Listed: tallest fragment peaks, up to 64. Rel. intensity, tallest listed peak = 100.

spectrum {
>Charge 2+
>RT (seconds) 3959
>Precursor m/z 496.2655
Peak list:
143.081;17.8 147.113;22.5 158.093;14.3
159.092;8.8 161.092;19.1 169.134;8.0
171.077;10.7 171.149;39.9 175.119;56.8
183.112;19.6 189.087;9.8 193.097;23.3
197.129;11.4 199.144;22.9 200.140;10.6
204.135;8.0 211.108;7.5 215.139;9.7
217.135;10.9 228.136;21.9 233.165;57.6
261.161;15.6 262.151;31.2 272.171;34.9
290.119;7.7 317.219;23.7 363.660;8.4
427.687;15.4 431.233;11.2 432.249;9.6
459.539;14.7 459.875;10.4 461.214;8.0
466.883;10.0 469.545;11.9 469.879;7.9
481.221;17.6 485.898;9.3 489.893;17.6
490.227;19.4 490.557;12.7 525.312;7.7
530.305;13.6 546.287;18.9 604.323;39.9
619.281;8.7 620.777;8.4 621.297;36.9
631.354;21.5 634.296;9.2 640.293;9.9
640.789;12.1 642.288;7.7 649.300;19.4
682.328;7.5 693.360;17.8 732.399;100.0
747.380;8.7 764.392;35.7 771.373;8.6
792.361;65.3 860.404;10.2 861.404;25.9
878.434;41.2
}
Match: INAFNDGLK
How sure: high, 99%
Could also be: -
Mods: none
Theoretical neutral mass: 990.5134 Da
Error: +3.0 ppm
Share of listed intensity explained: 20%
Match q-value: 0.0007
Measured neutral mass: 990.516 Da
Cleavage: one end was not made by the enzyme
Order not shown by the fragments: G7-L8
What each peak is:
147.113  y1
200.140  a2
211.108  b2-NH3
228.136  b2
317.219  y3
432.249  y4
546.287  y5
693.360  y6
747.380  y7-NH3
764.392  y7
861.404  y8-NH3
878.434  y8

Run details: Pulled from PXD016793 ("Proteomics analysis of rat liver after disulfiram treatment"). Organism of origin: Rattus norvegicus. Proteins were subjected to digestion with trypsin. The instrument in this experiment was Q Exactive; ions were fragmented by HCD.